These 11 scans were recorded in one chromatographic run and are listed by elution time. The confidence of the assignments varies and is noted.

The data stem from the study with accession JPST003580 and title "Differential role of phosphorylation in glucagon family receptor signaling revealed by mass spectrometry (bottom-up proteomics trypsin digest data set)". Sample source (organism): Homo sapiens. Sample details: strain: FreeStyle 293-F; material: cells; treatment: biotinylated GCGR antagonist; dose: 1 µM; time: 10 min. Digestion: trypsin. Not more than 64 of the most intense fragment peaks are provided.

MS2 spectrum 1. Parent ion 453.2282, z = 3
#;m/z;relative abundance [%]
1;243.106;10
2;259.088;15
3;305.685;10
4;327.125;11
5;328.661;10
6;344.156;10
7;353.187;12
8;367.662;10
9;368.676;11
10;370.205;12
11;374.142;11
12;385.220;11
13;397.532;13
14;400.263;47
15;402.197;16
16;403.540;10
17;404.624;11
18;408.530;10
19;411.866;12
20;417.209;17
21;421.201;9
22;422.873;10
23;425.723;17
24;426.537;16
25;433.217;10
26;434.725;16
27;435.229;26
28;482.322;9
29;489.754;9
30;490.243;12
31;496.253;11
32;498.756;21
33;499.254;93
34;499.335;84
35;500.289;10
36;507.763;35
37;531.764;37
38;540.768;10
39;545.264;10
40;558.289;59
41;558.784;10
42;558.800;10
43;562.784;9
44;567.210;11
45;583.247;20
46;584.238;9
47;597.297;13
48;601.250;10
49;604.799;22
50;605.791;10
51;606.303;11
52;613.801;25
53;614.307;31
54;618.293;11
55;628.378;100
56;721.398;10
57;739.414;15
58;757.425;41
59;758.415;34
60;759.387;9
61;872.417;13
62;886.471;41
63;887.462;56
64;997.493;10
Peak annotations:
ion	m/z
y3+	400.263
y4+	499.335
y5+	628.378
y6+	757.425
y7+	886.471
y8++	507.763
y9++	558.289
b2+	243.106
b3+	344.156
b5+	601.250
y5-H2O++	305.685
y6-H2O+	739.414
y6-H2O++	370.205
y7-H2O++	434.725
y7-NH3++	435.229
y8-NH3+	997.493
y8-H2O++	498.756
y8-NH3++	499.254
y10-NH3++	613.801
b3-NH3+	327.125
b5-H2O+	583.247
b5-NH3+	584.238
int(EVR)	385.220
y10-NH3++ 13C	614.307
Peptide matches:
* [Carbamidomethyl]-GQTQEEEVRPK	0.70
Neutral mass: 1356.663 Da

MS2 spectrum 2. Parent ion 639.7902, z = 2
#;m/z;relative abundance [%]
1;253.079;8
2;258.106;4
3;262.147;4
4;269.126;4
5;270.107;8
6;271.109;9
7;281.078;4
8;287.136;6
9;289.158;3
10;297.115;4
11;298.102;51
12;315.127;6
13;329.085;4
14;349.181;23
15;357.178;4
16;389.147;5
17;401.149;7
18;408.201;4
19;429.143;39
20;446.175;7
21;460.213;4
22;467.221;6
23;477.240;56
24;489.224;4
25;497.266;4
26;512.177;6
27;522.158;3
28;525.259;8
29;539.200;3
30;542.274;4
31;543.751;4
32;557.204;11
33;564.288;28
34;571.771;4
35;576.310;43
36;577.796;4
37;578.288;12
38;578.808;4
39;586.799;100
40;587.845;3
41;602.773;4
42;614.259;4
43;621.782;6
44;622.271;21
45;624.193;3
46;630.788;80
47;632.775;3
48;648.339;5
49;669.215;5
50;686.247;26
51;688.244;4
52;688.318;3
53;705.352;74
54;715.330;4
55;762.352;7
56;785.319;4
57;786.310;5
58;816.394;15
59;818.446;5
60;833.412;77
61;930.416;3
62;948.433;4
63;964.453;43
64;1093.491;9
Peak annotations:
ion	m/z
y2+	262.147
y3+	349.181
y4+	477.240
y5+	576.310
y6+	705.352
y7+	833.412
y8+	964.453
y9+	1093.491
b2+	315.127
b3+	446.175
y4-NH3+	460.213
y6-NH3+	688.318
y7-NH3+	816.394
y7-H2O++	408.201
b2-H2O+	297.115
b2-NH3+	298.102
b3-NH3+	429.143
b4-NH3+	557.204
b5-NH3+	686.247
b6-NH3+	785.319
a2+	287.136
precursor-H2O++	630.788
int(QE)	258.106
int(QEV)	357.178
int(EMQ)	389.147
Peptide matches:
* [Carbamidomethyl]-QEMQEVQSSR	0.25
* QE[Carbamidomethyl]MQEVQSSR	0.10
Positional isomers that this scan does not fully resolve.
Neutral mass: 1277.566 Da

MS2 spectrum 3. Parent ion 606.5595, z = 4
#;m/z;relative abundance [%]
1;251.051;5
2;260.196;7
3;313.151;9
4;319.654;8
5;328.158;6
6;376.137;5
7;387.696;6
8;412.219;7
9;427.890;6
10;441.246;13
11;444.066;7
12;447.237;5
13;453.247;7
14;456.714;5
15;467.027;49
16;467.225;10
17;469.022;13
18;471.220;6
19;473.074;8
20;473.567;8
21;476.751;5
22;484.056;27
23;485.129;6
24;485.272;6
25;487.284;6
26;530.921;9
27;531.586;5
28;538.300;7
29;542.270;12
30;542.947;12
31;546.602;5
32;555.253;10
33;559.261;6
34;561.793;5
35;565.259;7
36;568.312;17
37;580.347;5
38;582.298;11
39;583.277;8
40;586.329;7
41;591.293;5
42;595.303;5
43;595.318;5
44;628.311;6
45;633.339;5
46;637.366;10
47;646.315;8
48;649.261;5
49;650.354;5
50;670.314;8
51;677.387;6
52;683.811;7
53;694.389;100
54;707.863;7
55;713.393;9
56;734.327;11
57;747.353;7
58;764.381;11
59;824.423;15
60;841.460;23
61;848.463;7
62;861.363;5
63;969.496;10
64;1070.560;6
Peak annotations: none
Peptide matches: unidentified
Neutral mass: 2422.209 Da

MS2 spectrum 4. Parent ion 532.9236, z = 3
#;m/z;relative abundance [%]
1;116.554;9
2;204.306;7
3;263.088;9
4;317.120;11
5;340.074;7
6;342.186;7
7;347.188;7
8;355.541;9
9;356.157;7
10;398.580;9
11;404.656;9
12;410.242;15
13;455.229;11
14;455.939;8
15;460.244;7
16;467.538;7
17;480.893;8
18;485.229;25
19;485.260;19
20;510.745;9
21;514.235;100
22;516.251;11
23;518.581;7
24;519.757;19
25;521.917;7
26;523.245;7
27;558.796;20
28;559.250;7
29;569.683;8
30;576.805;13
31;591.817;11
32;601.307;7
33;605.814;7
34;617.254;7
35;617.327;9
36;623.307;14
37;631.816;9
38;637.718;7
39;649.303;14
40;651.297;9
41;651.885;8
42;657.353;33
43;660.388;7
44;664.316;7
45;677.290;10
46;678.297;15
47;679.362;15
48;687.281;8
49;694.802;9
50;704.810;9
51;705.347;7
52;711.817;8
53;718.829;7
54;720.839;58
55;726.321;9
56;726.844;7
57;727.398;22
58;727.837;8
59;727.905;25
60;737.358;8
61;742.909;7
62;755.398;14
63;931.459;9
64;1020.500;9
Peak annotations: none
Peptide matches: unidentified
Neutral mass: 1595.749 Da

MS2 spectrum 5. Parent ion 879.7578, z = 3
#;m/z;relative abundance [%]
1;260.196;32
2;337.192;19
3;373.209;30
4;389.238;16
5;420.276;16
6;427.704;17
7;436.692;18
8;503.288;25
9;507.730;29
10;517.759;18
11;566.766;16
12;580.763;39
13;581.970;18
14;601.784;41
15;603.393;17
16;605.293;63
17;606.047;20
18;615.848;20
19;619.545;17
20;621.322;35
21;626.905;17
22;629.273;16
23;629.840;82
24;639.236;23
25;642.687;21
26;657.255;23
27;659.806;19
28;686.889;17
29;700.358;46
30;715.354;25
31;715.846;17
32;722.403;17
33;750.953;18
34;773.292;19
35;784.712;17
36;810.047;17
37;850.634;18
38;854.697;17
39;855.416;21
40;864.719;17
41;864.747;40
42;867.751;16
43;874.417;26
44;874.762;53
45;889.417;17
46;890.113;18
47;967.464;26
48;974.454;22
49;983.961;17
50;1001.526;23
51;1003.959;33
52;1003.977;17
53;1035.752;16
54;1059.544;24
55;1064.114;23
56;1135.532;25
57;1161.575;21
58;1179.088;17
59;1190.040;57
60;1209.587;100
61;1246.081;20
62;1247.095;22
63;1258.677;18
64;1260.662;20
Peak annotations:
ion	m/z
y2+	260.196
y3+	389.238
y4+	503.288
y10+	1209.587
y10++	605.293
y18++	1059.544
b5+	657.255
b15++	889.417
b21++	1246.081
a5+	629.273
Peptide matches:
* [Carbamidomethyl]-YPDSHQLFVGNLPHDIDENELK	0.35
Neutral mass: 2636.252 Da

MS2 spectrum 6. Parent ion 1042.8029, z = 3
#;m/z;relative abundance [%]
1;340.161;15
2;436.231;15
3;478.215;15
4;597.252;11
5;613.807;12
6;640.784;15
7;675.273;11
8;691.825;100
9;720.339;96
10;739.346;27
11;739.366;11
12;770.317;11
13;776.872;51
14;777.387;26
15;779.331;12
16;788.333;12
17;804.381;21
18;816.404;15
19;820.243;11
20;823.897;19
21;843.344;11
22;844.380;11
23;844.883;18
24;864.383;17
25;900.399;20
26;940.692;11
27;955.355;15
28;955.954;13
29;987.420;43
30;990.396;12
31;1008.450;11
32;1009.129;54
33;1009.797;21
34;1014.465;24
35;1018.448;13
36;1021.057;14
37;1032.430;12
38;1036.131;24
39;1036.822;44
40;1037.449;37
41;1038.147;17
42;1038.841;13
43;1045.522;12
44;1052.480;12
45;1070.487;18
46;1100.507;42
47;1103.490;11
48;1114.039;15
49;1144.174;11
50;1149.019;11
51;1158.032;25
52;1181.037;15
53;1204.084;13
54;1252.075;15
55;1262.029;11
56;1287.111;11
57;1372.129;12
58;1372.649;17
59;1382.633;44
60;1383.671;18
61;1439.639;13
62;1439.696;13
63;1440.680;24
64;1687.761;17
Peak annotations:
ion	m/z
y4+	478.215
y8+	900.399
y9+	987.420
y10+	1100.507
y13+	1382.633
y13++	691.825
y14+	1439.639
y14++	720.339
y15++	776.872
b14+	1687.761
b14++	844.380
b19++	1070.487
b7-H3PO4+	804.381
b13-NH3++	779.331
b15-H3PO4++	823.897
b15-NH3++	864.383
b21-NH3++	1149.019
precursor-H2O+++	1036.822
int(GPGQ)	340.161
b14++ 13C	844.883
Peptide matches:
* KIS[Phospho]ENSYSLDDLEIGPGQLSSSTFDSEK	0.30
* KISENS[Phospho]YSLDDLEIGPGQLSSSTFDSEK	0.30
* KISENSYS[Phospho]LDDLEIGPGQLSSSTFDSEK	0.25
Positional isomers that this scan does not fully resolve.
Organism: Homo sapiens
Neutral mass: 3125.387 Da

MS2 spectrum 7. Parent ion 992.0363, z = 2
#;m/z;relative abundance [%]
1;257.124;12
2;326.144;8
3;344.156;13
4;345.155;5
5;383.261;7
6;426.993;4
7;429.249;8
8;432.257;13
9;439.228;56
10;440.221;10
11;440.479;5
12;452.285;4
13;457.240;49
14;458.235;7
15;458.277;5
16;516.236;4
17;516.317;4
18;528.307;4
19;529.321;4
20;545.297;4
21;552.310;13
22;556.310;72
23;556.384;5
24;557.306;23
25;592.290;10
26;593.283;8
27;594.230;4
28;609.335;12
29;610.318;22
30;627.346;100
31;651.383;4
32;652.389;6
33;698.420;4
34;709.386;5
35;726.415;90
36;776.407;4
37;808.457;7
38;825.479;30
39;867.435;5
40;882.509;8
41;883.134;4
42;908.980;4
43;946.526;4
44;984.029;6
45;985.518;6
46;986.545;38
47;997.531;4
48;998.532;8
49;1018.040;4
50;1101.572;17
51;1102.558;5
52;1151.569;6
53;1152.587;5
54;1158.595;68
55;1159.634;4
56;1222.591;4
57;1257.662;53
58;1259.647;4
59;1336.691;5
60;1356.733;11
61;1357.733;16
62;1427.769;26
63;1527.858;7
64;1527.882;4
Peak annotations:
ion	m/z
y4+	432.257
y5+	592.290
y7+	776.407
y9+	986.545
y10+	1101.572
y11+	1158.595
y12+	1257.662
y13+	1356.733
y14+	1427.769
b2+	257.124
b3+	344.156
b4+	457.240
b5+	556.310
b6+	627.346
b7+	726.415
b8+	825.479
b9+	882.509
b10+	997.531
b3-H2O+	326.144
b4-H2O+	439.228
b6-H2O+	609.335
b6-NH3+	610.318
b7-NH3+	709.386
b8-NH3+	808.457
a4+	429.249
a7+	698.420
y13+ 13C	1357.733
Peptide matches:
* [Carbamidomethyl]-AQSLVAVVGDPIALC[Carbamidomethyl]SIGR	0.70
Neutral mass: 1982.058 Da

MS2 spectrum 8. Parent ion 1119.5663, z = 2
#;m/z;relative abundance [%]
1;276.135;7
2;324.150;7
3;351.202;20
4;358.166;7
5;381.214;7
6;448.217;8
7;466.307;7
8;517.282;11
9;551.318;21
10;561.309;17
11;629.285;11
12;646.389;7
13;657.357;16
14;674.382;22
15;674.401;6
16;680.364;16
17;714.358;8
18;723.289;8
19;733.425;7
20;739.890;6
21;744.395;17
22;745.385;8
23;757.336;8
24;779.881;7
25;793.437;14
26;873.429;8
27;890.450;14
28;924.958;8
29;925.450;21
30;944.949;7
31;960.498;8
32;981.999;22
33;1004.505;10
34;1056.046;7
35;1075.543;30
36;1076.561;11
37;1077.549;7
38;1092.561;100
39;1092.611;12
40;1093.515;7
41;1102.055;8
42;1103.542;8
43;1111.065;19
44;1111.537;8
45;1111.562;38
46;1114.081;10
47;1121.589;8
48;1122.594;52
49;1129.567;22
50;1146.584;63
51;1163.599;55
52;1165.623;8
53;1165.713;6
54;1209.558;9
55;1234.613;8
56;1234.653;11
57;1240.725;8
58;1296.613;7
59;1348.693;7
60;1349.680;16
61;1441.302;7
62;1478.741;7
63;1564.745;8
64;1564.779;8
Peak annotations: none
Peptide matches: unknown
Neutral mass: 2237.118 Da

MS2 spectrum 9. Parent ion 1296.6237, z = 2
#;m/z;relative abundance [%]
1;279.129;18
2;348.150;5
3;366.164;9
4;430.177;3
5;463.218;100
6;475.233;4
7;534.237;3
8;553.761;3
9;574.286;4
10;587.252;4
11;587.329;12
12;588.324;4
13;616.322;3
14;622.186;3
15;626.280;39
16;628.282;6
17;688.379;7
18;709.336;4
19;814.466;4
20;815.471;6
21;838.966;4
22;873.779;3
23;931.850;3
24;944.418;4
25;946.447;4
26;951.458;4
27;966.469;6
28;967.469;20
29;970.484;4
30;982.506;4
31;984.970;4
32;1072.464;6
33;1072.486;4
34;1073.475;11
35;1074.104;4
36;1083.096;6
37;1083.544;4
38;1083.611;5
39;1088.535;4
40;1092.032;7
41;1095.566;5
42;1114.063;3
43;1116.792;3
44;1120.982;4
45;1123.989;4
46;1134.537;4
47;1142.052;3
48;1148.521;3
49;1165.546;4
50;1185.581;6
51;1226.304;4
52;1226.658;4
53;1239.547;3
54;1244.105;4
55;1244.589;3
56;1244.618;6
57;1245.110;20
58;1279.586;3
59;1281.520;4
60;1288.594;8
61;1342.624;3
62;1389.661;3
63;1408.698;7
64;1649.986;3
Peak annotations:
ion	m/z
y2+	279.129
y3+	366.164
y4+	463.218
y5+	626.280
y8+	944.418
y9+	1072.464
y10+	1185.581
b6+	587.329
b7+	688.379
b9+	966.469
y3-H2O+	348.150
y11-NH3+	1239.547
b14-H2O+	1389.661
Peptide matches:
* LAGMTLTYDPTTAAIQNGFYPSPY	0.90
Matched intensity: 47%
Cleavages seen: 10 of 23
Organism: Homo sapiens
Neutral mass: 2591.233 Da
Specificity: one end was not made by the enzyme

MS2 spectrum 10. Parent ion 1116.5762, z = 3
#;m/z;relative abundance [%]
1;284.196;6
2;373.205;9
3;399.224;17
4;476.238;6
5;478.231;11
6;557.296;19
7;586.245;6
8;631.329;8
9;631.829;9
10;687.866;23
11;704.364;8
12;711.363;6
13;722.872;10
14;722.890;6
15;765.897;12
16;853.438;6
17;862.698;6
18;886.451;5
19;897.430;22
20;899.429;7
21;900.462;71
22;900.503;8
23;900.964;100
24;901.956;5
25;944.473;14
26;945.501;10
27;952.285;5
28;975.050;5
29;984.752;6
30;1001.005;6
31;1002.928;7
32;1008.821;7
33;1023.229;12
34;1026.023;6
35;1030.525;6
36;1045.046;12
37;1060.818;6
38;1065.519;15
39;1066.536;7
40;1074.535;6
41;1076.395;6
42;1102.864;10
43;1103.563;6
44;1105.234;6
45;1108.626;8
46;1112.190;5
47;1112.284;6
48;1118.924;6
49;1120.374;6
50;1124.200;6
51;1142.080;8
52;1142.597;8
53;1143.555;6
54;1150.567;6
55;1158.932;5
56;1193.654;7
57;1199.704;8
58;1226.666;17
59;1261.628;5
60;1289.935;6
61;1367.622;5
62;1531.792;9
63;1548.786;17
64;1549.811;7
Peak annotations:
ion	m/z
y3+	373.205
y5+	557.296
y6+	704.364
y17++	900.462
y22++	1142.080
b2+	284.196
b3+	399.224
b6+	711.363
b8+	897.430
b10+	1065.519
b12+	1261.628
b15+	1548.786
int(PPPAD)	478.231
y17++ 13C	900.964
Peptide matches:
* [Carbamidomethyl]-ILDPNTGEPAPVLSSPPPADVSTFLAFPSPEK	0.35
Neutral mass: 3346.707 Da

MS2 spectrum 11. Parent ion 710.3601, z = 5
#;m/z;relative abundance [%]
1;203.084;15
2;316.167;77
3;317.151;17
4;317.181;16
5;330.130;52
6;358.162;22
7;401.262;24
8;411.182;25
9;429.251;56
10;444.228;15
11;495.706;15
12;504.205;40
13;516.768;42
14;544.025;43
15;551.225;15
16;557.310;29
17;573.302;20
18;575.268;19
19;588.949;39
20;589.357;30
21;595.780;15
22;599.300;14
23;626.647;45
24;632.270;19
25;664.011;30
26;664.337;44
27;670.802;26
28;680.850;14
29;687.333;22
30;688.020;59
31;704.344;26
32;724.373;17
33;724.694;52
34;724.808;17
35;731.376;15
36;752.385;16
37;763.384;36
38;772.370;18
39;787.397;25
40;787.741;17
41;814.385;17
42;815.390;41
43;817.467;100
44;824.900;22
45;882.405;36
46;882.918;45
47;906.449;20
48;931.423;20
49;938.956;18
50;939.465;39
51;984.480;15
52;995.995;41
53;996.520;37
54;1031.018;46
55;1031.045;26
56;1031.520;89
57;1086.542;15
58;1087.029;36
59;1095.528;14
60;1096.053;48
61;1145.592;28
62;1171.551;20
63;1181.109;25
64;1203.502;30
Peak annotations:
ion	m/z
y8++	516.768
y13++	824.900
y15++	938.956
y17++	1031.018
y19+++	763.384
b2+	203.084
b3+	316.167
b4+	429.251
b5+	557.310
y18-NH3++	1086.542
b8-H2O+	814.385
b11-H2O+	1171.551
int(EEA)	330.130
int(VEE)	358.162
y15++ 13C	939.465
y17++ 13C	1031.520
Peptide matches:
* MALIQMGSVEEAVQALIDLHNHDLGENH[Carbamidomethyl]HLR	0.10
* MALIQMGSVEEAVQALIDLHNHDLGENHH[Carbamidomethyl]LR	0.10
* MALIQMGSVEEAVQALIDLHNH[Carbamidomethyl]DLGENHHLR	0.05
* MALIQMGSVEEAVQALIDLH[Carbamidomethyl]NHDLGENHHLR	0.05
Positional isomers that this scan does not fully resolve.
Neutral mass: 3546.764 Da